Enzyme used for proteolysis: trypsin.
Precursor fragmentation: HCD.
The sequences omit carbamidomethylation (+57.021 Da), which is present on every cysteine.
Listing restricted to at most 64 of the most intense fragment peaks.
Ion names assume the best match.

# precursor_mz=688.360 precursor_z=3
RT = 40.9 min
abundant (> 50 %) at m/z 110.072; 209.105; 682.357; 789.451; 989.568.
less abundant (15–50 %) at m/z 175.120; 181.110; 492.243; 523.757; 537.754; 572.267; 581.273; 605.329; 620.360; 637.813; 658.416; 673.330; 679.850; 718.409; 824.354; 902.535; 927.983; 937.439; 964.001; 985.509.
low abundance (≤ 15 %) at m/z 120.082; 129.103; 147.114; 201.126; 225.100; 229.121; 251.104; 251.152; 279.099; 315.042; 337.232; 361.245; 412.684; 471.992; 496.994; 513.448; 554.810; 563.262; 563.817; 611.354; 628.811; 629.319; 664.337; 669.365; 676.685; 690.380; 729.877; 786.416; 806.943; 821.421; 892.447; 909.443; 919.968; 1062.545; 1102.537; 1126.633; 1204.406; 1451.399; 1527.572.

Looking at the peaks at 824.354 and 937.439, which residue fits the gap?
The gap comes to 113.085. The residue that fits is leucine or isoleucine (L/I), residue mass 113.084.

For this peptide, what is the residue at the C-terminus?
Arginine, symbol R.

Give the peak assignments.
989.57,y9
789.45,y7
209.11,b2
110.07,immonium H
682.36,precursor-H2O 3+
537.75,b9 2+
824.35,b7
902.54,y8
718.41,y6
605.33,y5
927.98,y16 2+
637.81,b11 2+
620.36,y11 2+
673.33,b12 2+
581.27,b10 2+
492.24,y4
572.27,b10-H2O 2+
175.12,y1
937.44,b8
181.11,a2
729.88,b13 2+
563.82,y10 2+
1126.63,y10
251.15,IH internal
554.81,y10-H2O 2+
669.37,y12-NH3 2+
628.81,b11-H2O 2+
786.42,b14 2+
412.68,b7 2+
225.10,HS internal
909.44,a8
611.35,y11-H2O 2+
563.26,b5-NH3
201.13,SL internal
229.12,DI internal

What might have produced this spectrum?
HANEKEDIHSLALLTTDR (prob. 0.99)

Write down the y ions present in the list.
y1, y4, y5, y6, y7, y8, y9, y10, y11 and y16.

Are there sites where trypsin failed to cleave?
n = 1; after K5.